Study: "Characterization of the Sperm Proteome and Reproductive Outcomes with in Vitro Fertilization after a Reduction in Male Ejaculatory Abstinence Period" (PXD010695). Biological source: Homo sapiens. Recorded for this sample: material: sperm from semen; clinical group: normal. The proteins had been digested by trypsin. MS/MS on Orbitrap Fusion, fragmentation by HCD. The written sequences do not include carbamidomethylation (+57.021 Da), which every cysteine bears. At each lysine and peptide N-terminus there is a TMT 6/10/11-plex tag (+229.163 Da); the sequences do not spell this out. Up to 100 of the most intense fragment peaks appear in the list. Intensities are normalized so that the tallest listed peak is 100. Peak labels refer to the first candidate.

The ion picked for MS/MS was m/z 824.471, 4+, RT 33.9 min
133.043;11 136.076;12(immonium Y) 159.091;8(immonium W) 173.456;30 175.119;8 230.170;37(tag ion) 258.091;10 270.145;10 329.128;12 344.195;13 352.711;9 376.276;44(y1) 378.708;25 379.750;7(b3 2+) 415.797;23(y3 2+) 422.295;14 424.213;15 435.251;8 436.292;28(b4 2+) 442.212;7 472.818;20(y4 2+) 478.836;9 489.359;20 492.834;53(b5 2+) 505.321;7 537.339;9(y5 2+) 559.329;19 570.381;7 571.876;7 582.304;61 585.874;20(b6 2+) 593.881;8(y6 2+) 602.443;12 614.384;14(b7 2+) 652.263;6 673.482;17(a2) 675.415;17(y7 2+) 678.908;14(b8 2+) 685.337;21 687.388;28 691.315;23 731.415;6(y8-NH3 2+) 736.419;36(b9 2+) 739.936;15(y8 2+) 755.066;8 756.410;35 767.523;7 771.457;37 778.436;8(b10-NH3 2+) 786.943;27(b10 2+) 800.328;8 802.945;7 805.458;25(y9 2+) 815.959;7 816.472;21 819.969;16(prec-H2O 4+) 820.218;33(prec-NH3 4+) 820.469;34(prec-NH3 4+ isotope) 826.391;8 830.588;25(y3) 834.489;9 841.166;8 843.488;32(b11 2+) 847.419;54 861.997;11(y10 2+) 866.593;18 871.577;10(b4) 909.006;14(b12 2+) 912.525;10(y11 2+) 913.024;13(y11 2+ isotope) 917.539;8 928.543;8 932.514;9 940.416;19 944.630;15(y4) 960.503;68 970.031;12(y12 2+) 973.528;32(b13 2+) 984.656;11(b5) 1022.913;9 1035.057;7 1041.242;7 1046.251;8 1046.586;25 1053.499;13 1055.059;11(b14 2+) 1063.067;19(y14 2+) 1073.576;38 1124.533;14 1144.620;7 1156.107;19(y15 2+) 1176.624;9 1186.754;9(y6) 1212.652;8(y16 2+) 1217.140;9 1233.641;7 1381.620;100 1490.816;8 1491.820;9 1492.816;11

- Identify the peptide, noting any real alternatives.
  NKGIIWGEDTLMEYLENPKK
Confidence: 99%
Could also be: none close

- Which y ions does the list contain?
  y1, y3, y4, y5, y6, y7, y8, y9, y10, y11, y12, y14, y15 and y16.

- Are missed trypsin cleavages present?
  2, C-terminal to K2 and K19.